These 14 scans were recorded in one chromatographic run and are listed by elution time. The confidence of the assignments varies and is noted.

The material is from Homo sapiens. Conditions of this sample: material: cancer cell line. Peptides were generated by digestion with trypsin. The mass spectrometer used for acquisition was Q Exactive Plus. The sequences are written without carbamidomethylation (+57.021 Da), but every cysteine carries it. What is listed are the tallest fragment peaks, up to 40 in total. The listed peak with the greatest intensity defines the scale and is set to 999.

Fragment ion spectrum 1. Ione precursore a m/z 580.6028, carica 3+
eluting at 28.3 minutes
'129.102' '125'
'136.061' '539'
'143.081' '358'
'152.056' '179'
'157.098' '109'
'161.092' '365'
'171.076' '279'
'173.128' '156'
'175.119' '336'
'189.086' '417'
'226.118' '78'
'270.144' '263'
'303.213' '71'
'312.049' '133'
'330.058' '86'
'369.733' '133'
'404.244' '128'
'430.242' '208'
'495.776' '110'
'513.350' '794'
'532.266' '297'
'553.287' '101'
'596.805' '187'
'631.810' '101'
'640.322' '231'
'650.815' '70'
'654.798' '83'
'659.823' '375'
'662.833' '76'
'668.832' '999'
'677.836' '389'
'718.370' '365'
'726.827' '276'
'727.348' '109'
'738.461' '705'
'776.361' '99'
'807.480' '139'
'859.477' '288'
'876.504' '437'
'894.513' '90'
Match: STVGSSDNSS[+79.9663]PQPLKR
Certainty: high
Fragment matches: {"y1": 175.119, "y2": 303.213, "y4": 513.350, "y6": 738.461, "y6^2": 369.733, "y11^2": 654.798, "y13^2": 726.827, "y14^2": 776.361, "b2": 189.086, "y7-H3PO4": 807.480, "y7-H3PO4^2": 404.244, "y8-H3PO4": 894.513, "y13-H3PO4^2": 677.836, "b2-H2O": 171.076, "b3-H2O": 270.144, "a2": 161.092, "VG-CO internal": 129.102, "VG internal": 157.098, "PQ internal": 226.118}

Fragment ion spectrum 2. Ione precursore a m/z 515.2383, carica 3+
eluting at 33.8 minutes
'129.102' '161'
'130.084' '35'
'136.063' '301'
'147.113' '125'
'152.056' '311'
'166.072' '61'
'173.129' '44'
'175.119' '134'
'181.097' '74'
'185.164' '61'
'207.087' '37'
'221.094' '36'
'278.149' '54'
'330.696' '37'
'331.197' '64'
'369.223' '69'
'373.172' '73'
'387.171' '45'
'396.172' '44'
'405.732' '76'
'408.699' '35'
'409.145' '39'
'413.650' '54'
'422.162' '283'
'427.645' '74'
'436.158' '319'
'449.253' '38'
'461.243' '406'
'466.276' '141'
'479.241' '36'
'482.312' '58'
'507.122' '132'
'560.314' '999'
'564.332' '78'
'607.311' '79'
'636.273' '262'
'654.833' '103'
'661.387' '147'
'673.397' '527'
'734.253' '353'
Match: HS[+79.9663]SDINHLVTQGR
Certainty: fairly high
Alternatives: HSS[+79.9663]DINHLVTQGR (very low)
Fragment matches, assuming the first: {"y1": 175.119, "y4": 461.243, "y5": 560.314, "y6": 673.397, "y7^2": 405.732, "b4": 507.122, "b6": 734.253, "b7^2": 436.158, "y12-H3PO4^2": 654.833, "b2-H3PO4": 207.087, "b4-H3PO4": 409.145, "b6-H3PO4": 636.273, "b7-H3PO4^2": 387.171, "b7-NH3^2": 427.645}

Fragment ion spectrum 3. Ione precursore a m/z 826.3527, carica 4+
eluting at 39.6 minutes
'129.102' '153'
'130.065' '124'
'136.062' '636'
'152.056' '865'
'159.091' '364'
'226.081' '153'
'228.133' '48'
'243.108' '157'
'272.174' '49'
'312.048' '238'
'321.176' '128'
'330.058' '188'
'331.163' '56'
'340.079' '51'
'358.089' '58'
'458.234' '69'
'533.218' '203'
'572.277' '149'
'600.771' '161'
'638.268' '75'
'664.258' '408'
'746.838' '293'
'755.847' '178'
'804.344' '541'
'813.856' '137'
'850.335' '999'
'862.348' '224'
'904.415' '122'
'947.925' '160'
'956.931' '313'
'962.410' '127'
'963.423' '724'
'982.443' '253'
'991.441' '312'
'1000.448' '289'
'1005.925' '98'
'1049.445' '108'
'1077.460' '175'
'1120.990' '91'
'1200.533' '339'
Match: KSDSDMWINQSSSLDSS[+79.9663]TSSQEHLNHSSK
Certainty: very low
Alternatives: KSDSDMWINQSSSLDSSTSS[+79.9663]QEHLNHSSK (very low); KSDSDMWINQSSSLDSSTS[+79.9663]SQEHLNHSSK (very low); KSDSDMWINQSSSLDS[+79.9663]STSSQEHLNHSSK (very low)
Fragment matches, assuming the first: {"y3": 321.176, "y4": 458.234, "y5": 572.277, "y15^2": 862.348, "y17^2": 962.410, "y18^2": 1005.925, "y19^2": 1049.445, "b3": 331.163, "b5": 533.218, "b6": 664.258, "b7": 850.335, "b8": 963.423, "b9": 1077.460, "y1-H2O": 129.102, "y14-H3PO4^2": 755.847, "y18-H3PO4^2": 956.931, "y19-H3PO4^2": 1000.448, "b11-NH3^2": 638.268, "IN internal": 228.133, "NQ internal": 243.108, "immonium W": 159.091}

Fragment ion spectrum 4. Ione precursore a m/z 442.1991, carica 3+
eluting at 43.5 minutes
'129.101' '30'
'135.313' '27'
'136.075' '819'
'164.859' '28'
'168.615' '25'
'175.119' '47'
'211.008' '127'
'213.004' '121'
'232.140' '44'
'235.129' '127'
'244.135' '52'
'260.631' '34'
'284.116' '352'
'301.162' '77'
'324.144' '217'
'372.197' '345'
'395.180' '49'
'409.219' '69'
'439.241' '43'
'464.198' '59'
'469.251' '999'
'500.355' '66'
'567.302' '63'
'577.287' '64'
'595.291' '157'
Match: WHASLYPAS[+79.9663]GR
Certainty: high
Fragment matches: {"y1": 175.119, "y2": 232.140, "y5^2": 284.116, "b2": 324.144, "b3": 395.180, "b5": 595.291, "y3-H3PO4": 301.162, "y4-H3PO4": 372.197, "y5-H3PO4": 469.251, "y5-H3PO4^2": 235.129, "b4-H2O": 464.198, "b5-H2O": 577.287, "a5": 567.302, "HASL internal": 409.219, "immonium Y": 136.075}

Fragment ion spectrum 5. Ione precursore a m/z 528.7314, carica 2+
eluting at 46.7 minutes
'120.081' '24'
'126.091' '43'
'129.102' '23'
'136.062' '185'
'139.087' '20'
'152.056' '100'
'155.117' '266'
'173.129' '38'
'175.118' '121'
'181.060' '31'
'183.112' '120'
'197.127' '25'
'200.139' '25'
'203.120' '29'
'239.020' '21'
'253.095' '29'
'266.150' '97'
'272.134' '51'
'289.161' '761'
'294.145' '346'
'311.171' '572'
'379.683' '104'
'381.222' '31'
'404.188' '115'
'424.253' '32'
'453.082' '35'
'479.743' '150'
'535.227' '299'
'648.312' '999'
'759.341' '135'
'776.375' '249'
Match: S[+79.9663]LQLMDNR
Certainty: high
Fragment matches: {"y1": 175.118, "y2": 289.161, "y3": 404.188, "y4": 535.227, "y5": 648.312, "y6": 776.375, "y2-NH3": 272.134, "y6-NH3": 759.341, "y6-H2O^2": 379.683, "b2-H3PO4": 183.112, "b3-H3PO4": 311.171, "b4-H3PO4": 424.253, "a2": 253.095, "precursor-H3PO4^2": 479.743}

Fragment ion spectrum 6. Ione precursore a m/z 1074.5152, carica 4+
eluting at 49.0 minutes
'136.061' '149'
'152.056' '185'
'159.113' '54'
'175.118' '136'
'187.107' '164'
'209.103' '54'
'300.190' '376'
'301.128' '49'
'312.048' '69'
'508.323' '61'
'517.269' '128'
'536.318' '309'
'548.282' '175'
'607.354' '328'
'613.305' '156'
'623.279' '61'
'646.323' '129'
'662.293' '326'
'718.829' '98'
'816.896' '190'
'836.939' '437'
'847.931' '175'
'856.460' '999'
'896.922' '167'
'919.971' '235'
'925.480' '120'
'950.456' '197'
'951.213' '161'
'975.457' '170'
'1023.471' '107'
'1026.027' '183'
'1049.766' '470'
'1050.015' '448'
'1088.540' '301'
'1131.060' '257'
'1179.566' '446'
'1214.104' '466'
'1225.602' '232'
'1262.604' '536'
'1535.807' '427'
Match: SVLVHAGSQGQSSALLHPS[+79.9663]PTNQQASPVIHYS[+79.9663]PTNQQLR
Certainty: low
Alternatives: SVLVHAGSQGQSSALLHPSPTNQQAS[+79.9663]PVIHYS[+79.9663]PTNQQLR (very low); SVLVHAGS[+79.9663]QGQSSALLHPSPTNQQASPVIHYS[+79.9663]PTNQQLR (very low); SVLVHAGSQGQS[+79.9663]SALLHPSPTNQQASPVIHYS[+79.9663]PTNQQLR (very low)
Fragment matches, assuming the first: {"y1": 175.118, "y7": 856.460, "y10^2": 662.293, "y11^2": 718.829, "y13^2": 816.896, "b2": 187.107, "b3": 300.190, "b5": 536.318, "b6": 607.354, "b16": 1535.807, "b17^2": 836.939, "y8-H3PO4": 925.480, "y9-H3PO4": 1088.540, "y10-H3PO4": 1225.602, "y10-H3PO4^2": 613.305, "y20-H3PO4^2": 1131.060, "b19-H3PO4^2": 919.971, "a2": 159.113, "a5": 508.323, "precursor-H3PO4^4": 1050.015, "HA internal": 209.103, "HY internal": 301.128}

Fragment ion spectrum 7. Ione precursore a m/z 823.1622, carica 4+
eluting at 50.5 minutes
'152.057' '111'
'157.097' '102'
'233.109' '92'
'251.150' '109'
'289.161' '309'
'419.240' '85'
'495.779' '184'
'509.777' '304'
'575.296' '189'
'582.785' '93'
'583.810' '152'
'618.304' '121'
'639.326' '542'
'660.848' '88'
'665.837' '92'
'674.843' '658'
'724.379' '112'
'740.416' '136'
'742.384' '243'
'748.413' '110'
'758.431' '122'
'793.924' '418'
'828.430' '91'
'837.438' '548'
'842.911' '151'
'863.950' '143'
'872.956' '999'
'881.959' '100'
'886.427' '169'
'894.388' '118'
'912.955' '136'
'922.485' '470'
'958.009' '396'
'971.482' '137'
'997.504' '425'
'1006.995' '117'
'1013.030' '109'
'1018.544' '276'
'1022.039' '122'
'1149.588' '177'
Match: IHIHLGSPYMQAVASPVRPAS[+79.9663]PSAPLQDNR
Certainty: fairly high
Fragment matches: {"y2": 289.161, "y6": 742.384, "y9": 997.504, "y15^2": 842.911, "y16^2": 886.427, "y18^2": 971.482, "y19^2": 1006.995, "b2": 251.150, "b7": 758.431, "b9": 1018.544, "b9^2": 509.777, "b10": 1149.588, "b10^2": 575.296, "b11^2": 639.326, "b12^2": 674.843, "b13^2": 724.379, "y15-H3PO4^2": 793.924, "y16-H3PO4^2": 837.438, "y17-H3PO4^2": 872.956, "y18-H3PO4^2": 922.485, "y19-H3PO4^2": 958.009, "y20-H3PO4^2": 1022.039, "b7-H2O": 740.416, "b8-H2O^2": 419.240, "b12-H2O^2": 665.837}

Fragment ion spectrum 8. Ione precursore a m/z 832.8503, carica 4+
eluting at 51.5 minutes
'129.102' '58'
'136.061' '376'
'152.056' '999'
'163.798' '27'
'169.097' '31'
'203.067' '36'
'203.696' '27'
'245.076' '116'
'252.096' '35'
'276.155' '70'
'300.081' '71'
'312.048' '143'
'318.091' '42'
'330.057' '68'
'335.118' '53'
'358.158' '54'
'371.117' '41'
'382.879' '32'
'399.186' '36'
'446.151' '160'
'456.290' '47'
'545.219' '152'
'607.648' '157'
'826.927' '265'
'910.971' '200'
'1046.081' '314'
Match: DSDQVAQS[+79.9663]DGEES[+79.9663]PAAEEQLLGEHIKEEK
Certainty: fairly high
Fragment matches: {"y2": 276.155, "y14^2": 826.927, "y16^2": 910.971, "y16^3": 607.648, "b2": 203.067, "b3": 318.091, "b4": 446.151, "b5": 545.219, "y1-H2O": 129.102, "b3-H2O": 300.081}

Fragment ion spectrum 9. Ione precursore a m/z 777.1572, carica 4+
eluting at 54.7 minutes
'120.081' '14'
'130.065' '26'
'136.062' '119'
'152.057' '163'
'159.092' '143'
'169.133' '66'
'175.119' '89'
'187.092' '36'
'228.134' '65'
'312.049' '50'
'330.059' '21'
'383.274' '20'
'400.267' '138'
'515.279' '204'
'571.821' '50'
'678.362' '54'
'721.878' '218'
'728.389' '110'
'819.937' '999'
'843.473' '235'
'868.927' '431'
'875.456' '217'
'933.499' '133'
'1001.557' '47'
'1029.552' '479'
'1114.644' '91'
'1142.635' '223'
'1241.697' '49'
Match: LIRPEYAWIVQPVSGAVYDRPGAS[+79.9663]PKR
Certainty: fairly high
Fragment matches: {"y1": 175.119, "y3": 400.267, "y16^2": 868.927, "b3": 383.274, "b7": 843.473, "b8": 1029.552, "b8^2": 515.279, "b9": 1142.635, "b9^2": 571.821, "b10": 1241.697, "y13-H3PO4^2": 678.362, "y14-H3PO4^2": 721.878, "y16-H3PO4^2": 819.937, "y18-H3PO4^2": 933.499, "a8": 1001.557, "a9": 1114.644, "VQ internal": 228.134, "immonium W": 159.092}

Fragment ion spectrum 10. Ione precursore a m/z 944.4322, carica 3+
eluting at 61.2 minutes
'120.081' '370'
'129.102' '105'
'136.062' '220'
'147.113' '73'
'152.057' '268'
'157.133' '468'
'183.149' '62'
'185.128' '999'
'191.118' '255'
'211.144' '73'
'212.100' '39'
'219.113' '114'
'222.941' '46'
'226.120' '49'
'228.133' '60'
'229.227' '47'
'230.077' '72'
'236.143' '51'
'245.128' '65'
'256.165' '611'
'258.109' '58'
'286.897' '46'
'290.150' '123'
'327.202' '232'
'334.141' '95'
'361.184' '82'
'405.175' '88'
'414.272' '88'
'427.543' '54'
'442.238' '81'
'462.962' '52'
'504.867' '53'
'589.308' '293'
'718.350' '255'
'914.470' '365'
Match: LAAFADALEFADEEKES[+79.9663]PVEFTGHK
Certainty: fairly high
Fragment matches: {"y1": 147.113, "y4": 442.238, "y6": 718.350, "y8": 914.470, "b2": 185.128, "b3": 256.165, "y1-H2O": 129.102, "a2": 157.133, "AF-CO internal": 191.118, "AF internal": 219.113, "ADA internal": 258.109, "AAF internal": 290.150, "FAD internal": 334.141, "AAFA internal": 361.184, "AFAD internal": 405.175, "immonium F": 120.081}

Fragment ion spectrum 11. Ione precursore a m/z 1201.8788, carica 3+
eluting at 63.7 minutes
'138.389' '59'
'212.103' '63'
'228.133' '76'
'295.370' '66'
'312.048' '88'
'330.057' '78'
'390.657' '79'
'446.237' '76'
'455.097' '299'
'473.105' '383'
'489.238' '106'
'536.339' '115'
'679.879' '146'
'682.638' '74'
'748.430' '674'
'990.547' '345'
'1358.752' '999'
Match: LNNSS[+79.9663]PNSSGGVKEDCTASMEPSAIELPDYLIK
Certainty: very low
Alternatives: LNNSSPNSSGGVKEDCTAS[+79.9663]MEPSAIELPDYLIK (very low); LNNS[+79.9663]SPNSSGGVKEDCTASMEPSAIELPDYLIK (very low); LNNSSPNS[+79.9663]SGGVKEDCTASMEPSAIELPDYLIK (very low)
Fragment matches, assuming the first: {"y4": 536.339, "y8": 990.547, "y12": 1358.752, "y12^2": 679.879, "b2": 228.133, "PN internal": 212.103}

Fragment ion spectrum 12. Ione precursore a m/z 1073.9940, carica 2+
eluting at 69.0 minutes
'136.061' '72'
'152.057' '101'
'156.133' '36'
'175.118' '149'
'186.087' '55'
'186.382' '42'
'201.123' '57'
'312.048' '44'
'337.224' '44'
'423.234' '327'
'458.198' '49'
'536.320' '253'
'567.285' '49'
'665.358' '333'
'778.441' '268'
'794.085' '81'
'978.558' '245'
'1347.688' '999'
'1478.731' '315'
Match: LSGQNAMGS[+79.9663]QDSLLEITFR
Certainty: high
Fragment matches: {"y1": 175.118, "y3": 423.234, "y4": 536.320, "y5": 665.358, "y6": 778.441, "y8": 978.558, "b2": 201.123, "y12-H3PO4": 1347.688, "y13-H3PO4": 1478.731, "GQ internal": 186.087}

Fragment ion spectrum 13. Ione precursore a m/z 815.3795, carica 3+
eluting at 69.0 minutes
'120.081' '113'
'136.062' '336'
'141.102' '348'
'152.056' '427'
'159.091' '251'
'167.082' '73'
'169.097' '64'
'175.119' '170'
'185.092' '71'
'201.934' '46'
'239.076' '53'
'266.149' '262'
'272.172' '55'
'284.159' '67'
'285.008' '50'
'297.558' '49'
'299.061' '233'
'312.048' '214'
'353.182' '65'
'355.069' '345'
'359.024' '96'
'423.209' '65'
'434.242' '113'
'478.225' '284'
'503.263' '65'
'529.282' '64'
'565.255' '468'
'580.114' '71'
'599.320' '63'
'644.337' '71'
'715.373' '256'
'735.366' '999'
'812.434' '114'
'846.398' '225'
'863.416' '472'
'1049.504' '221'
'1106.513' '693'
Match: SVPS[+79.9663]VFAAAAAGTQGWQGLSSSER
Certainty: low
Alternatives: S[+79.9663]VPSVFAAAAAGTQGWQGLSSSER (very low)
Fragment matches, assuming the first: {"y1": 175.119, "y4": 478.225, "y5": 565.255, "y7": 735.366, "y8": 863.416, "y9": 1049.504, "y10": 1106.513, "b3": 284.159, "y8-NH3": 846.398, "y8-H2O^2": 423.209, "b2-H2O": 169.097, "b3-H2O": 266.149, "b4-H3PO4": 353.182, "b6-H3PO4": 599.320, "b9-H3PO4": 812.434, "immonium F": 120.081, "immonium W": 159.091}

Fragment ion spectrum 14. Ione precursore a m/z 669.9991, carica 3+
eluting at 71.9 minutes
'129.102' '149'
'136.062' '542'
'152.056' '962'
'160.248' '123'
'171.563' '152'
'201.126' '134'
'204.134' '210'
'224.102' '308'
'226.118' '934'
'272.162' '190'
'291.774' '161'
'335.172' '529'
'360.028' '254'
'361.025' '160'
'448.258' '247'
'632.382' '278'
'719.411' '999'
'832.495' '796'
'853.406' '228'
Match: S[+79.9663]PGLLSSDNPQLSALLMGK
Certainty: medium
Alternatives: SPGLLS[+79.9663]SDNPQLSALLMGK (very low); SPGLLSS[+79.9663]DNPQLSALLMGK (very low)
Fragment matches, assuming the first: {"y2": 204.134, "y3": 335.172, "y4": 448.258, "y6": 632.382, "y7": 719.411, "y8": 832.495, "y1-H2O": 129.102, "b3-H3PO4": 224.102, "b9-H3PO4": 853.406, "PQ internal": 226.118, "LSA internal": 272.162}